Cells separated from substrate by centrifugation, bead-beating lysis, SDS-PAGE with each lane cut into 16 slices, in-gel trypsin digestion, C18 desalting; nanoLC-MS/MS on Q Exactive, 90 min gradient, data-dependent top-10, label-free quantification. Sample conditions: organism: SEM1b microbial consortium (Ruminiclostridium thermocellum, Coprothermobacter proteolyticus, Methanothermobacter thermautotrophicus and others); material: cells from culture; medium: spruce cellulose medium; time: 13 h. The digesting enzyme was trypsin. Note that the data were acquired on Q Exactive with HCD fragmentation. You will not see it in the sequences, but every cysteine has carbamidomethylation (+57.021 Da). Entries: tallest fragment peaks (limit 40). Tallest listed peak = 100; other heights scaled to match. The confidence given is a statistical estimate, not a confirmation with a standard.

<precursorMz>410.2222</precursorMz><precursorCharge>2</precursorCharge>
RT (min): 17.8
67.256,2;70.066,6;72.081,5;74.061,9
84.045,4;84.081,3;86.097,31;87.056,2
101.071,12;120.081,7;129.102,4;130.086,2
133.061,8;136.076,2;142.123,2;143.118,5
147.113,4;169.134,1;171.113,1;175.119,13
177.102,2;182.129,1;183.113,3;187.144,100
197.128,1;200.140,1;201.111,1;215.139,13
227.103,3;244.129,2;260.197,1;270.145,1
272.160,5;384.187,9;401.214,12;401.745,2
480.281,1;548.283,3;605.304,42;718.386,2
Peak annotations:
y1 +R	175.12
y3 +PE	401.21
y4 +F	548.28
y5 +G	605.30
y6 +L	718.39
b2 +TL	215.14
b3 +G	272.16
y3-NH3	384.19
b2-H2O	197.13
a1	74.06
a2	187.14
int. LG-CO	143.12
int. LG	171.11
int. PE	227.10
Imm-P	70.07
Imm-E-H2O	84.05
Imm-L/I	86.10
Imm-F	120.08
Candidate peptides:
#1 TLGFPER: very high, 99%
Chemical formula: C37H58N10O11
Precursor error: +1.5 ppm
Bonds covered: 5 of 6
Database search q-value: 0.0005
Taxon: Acetivibrio thermocellus
Neutral mass: 818.430 Da